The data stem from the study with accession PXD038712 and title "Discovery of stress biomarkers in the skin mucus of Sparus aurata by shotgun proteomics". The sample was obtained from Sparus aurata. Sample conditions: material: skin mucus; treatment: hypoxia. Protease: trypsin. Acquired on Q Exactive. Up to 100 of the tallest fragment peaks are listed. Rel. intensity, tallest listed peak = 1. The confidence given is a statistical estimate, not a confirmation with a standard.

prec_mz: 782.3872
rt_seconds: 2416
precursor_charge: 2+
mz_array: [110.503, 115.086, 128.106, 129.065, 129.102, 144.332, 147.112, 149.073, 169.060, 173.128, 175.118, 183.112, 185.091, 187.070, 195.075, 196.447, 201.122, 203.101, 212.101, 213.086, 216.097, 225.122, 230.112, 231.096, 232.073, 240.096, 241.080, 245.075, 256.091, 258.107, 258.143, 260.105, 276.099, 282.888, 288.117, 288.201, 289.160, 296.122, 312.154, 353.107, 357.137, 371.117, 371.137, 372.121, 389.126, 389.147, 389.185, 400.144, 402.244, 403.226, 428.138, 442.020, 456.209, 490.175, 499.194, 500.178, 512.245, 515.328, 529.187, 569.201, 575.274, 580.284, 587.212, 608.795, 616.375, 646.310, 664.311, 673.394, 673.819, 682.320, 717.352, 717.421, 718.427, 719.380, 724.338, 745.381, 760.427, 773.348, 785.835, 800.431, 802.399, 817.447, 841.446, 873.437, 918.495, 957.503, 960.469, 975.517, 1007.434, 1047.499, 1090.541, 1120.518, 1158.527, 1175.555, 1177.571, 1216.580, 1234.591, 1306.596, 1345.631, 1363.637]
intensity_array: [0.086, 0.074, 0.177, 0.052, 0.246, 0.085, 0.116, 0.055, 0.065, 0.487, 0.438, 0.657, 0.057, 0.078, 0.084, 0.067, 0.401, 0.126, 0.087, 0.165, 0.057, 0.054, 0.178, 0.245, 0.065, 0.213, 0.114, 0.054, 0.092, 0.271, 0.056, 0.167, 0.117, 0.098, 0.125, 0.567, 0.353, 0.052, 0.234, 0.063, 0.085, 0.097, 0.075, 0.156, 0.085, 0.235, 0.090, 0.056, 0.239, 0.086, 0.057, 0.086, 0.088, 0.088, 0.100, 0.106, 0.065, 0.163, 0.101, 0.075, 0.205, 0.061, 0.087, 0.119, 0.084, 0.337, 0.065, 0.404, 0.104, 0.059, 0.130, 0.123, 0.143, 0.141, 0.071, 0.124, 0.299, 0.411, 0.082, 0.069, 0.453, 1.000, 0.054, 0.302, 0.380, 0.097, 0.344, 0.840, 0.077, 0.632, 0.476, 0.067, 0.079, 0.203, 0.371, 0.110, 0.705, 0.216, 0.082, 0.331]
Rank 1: VTEGSDGTGSGTLLNR
Assignment confidence: 99%
Formula: C62H106N20O27; Calculated monoisotopic mass: 1562.7536 Da; Mass error: +4.0 ppm; Intensity explained: 50%; Bond coverage: 14 of 15; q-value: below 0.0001; Measured neutral mass: 1562.760 Da; Residues the ladder does not order: V1-T2
Fragment annotation: 169.06 [int. EG-H2O], 173.13 [a2], 175.12 [y1], 183.11 [b2-H2O], 187.07 [int. EG], 201.12 [b2], 203.10 [int. TE-CO], 213.09 [int. TE-H2O], 216.10 [int. GTG], 231.10 [int. TE], 288.12 [int. TEG], 289.16 [y2], 312.15 [b3-H2O], 389.13 [int. EGSD], 402.24 [y3], 456.21 [b5-H2O], 515.33 [y4], 580.28 [y12-H2O++], 608.80 [y13-H2O++], 616.38 [y5], 673.39 [y6], 682.32 [y14++], 724.34 [y15-NH3++], 760.43 [y7], 817.45 [y8], 918.50 [y9], 957.50 [y10-H2O], 975.52 [y10], 1090.54 [y11], 1177.57 [y12], 1216.58 [y13-H2O], 1234.59 [y13], 1345.63 [y14-H2O], 1363.64 [y14]